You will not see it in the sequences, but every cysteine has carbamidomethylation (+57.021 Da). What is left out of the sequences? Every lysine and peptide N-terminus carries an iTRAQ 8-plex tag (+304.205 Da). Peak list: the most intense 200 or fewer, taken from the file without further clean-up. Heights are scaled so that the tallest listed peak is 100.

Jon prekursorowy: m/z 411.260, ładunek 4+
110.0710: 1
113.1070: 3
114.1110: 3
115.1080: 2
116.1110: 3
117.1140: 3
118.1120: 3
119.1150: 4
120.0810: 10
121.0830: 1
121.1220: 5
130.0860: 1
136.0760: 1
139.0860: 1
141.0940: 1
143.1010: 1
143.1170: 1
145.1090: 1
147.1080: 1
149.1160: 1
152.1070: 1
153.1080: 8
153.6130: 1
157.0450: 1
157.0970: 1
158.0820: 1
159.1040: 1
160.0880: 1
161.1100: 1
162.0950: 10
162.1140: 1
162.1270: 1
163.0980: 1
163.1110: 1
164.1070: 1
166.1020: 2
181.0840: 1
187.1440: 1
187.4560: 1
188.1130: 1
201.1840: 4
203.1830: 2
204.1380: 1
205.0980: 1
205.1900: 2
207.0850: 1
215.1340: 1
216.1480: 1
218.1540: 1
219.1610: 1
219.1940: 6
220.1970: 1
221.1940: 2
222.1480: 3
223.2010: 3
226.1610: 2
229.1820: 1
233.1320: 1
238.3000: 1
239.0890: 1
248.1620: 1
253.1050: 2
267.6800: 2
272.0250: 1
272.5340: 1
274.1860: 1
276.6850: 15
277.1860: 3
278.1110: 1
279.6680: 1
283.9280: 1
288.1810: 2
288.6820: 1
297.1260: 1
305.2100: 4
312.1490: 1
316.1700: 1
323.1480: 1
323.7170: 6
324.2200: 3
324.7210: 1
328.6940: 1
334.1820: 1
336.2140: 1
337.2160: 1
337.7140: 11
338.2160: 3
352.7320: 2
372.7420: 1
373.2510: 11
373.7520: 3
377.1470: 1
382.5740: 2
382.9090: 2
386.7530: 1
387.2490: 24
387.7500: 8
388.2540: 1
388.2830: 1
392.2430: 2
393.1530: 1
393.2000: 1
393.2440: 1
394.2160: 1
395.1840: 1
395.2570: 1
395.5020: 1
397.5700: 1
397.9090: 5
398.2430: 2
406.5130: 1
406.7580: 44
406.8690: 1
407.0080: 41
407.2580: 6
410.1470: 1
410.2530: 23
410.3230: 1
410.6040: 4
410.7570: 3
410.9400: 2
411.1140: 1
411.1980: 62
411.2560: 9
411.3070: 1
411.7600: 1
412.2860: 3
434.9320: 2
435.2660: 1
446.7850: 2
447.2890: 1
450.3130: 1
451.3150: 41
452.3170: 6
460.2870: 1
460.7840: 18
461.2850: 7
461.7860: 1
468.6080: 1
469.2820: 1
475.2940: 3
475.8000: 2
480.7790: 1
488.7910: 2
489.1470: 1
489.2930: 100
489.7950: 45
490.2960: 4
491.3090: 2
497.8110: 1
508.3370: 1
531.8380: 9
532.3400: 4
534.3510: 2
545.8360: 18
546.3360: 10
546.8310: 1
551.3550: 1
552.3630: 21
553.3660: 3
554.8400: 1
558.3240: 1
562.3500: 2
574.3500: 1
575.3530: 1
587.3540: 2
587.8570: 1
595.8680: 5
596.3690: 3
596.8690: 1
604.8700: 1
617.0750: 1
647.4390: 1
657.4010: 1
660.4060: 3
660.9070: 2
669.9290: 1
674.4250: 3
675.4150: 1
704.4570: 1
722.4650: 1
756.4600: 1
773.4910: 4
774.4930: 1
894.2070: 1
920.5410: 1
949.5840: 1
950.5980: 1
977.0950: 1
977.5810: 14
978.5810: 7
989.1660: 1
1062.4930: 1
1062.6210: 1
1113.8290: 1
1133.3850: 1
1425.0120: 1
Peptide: RNVVFGLTK
Probability correct: 0.99
Formula: C61[13C]14H128N20[15N]2O18 | Bond coverage: 7 of 8 | Protein: 40S ribosomal protein S18 (PHATRDRAFT_30486, B7GB86) | Taxon: Phaeodactylum tricornutum | Precursor neutral mass: 1641.011 Da | Order not shown by the fragments: R1-N2
Ion assignments: 489.2930 is b6++, 489.7950 is b6++ iso1, 406.7580 is precursor-H2O++++, 407.0080 is precursor-NH3++++, 451.3150 is y1, 387.2490 is b4++, 552.3630 is y2, 460.7840 is b5++, 545.8360 is b7++, 276.6850 is y2++, 977.5810 is b6, 337.7140 is b3++, 546.3360 is b7++ iso1, 387.7500 is b4++ iso1, 461.2850 is b5++ iso1, 978.5810 is b6 iso1, 452.3170 is y1 iso1, 407.2580 is precursor-NH3++++ iso1, 121.1220 is reporter ion, 773.4910 is b4, 119.1150 is reporter ion, 490.2960 is b6++ iso2, 305.2100 is whole tag, 113.1070 is reporter ion, 553.3660 is y2 iso1, 116.1110 is reporter ion, 277.1860 is y2++ iso1, 674.4250 is b3, 117.1140 is reporter ion, 114.1110 is reporter ion, 338.2160 is b3++ iso1, 118.1120 is reporter ion, 226.1610 is y1++, 587.3540 is b8-H2O++, 115.1080 is reporter ion, 534.3510 is y2-H2O, 288.1810 is b2++, 352.7320 is y4-H2O++, 267.6800 is y2-H2O++, 704.4570 is y4-H2O, 774.4930 is b4 iso1, 587.8570 is b8-H2O++ iso1, 949.5840 is a6, 480.7790 is b6-NH3++, 461.7860 is b5++ iso2, 647.4390 is y3-H2O, 205.0980 is int. FG, 388.2540 is b4++ iso2, 657.4010 is b3-NH3, 288.6820 is b2++ iso1, 558.3240 is b2-NH3, 722.4650 is y4, 756.4600 is b4-NH3, 279.6680 is b2-NH3++

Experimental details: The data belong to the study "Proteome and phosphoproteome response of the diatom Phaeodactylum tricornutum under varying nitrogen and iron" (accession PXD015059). Sample from Phaeodactylum tricornutum. Recorded for this sample: material: cells. Proteolysis: trypsin. Instrument: LTQ Orbitrap Velos.